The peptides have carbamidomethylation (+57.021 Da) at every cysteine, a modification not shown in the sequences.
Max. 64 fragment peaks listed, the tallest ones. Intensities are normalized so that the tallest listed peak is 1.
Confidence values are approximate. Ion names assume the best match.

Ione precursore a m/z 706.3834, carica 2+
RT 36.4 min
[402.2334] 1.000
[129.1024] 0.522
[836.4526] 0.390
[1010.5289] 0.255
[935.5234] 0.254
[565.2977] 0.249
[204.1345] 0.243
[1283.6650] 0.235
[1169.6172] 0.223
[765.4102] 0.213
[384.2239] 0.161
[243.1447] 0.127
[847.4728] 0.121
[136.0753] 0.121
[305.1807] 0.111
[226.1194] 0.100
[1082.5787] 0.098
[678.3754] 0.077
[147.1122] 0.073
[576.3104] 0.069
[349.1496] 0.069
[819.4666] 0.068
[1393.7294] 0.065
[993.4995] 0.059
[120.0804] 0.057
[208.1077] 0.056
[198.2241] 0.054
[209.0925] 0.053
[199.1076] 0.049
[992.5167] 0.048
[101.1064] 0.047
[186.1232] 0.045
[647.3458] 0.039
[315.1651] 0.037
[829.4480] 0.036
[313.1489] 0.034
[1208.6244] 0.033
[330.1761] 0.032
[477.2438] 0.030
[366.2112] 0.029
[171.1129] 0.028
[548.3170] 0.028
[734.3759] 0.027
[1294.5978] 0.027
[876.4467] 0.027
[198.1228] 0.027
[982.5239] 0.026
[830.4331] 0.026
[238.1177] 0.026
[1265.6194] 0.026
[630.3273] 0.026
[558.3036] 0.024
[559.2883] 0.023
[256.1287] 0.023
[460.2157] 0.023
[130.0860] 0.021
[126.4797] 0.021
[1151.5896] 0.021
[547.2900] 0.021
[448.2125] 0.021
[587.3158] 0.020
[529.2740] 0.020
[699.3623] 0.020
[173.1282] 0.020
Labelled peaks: 147.1122 is y1 +K, 204.1345 is y2 +G, 305.1807 is y3 +T, 402.2334 is y4 +P, 565.2977 is y5 +Y, 678.3754 is y6 +L, 765.4102 is y7 +S, 836.4526 is y8 +A, 935.5234 is y9 +V, 1082.5787 is y10 +F, 1169.6172 is y11 +S, 1283.6650 is y12 +N, 243.1447 is b2 +KN, 330.1761 is b3 +S, 477.2438 is b4 +F, 576.3104 is b5 +V, 647.3458 is b6 +A, 734.3759 is b7 +S, 847.4728 is b8 +L, 1010.5289 is b9 +Y, 1208.6244 is b11 +PT, 129.1024 is y1-18, 130.0860 is y1-17, 186.1232 is y2-18, 384.2239 is y4-18, 547.2900 is y5-18, 1151.5896 is y11-18, 226.1194 is b2-17, 313.1489 is b3-17, 460.2157 is b4-17, 558.3036 is b5-18, 559.2883 is b5-17, 630.3273 is b6-17, 829.4480 is b8-18, 830.4331 is b8-17, 992.5167 is b9-18, 993.4995 is b9-17, 101.1064 is a1, 548.3170 is a5, 819.4666 is a8, 171.1129 is int VA, 199.1076 is int PT, 238.1177 is int PTG-18, 256.1287 is int PTG, 349.1496 is int NSF, 120.0804 is imm F, 136.0753 is imm Y
ID: KNSFVASLYPTGK (confidence 0.99)
Modified residues: none
Formula: C65H102N16O19
Monoisotopic mass: 1410.7507 Da
Precursor mass error: +1.1 ppm
Bonds covered: 12 of 12
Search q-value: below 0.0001
Organism: Sordaria macrospora
Order not shown by the fragments: none

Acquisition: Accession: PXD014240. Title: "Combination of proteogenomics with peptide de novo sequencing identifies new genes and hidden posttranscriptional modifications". The sample material stems from Sordaria macrospora. Experimental condition: strain: R19027 (wild type); genotype: wild type; genome: PRJNA391581; material: mycelium; time: 7 days; medium: BMM liquid medium; method: trypsin digestion, pH 8. Digestion: trypsin.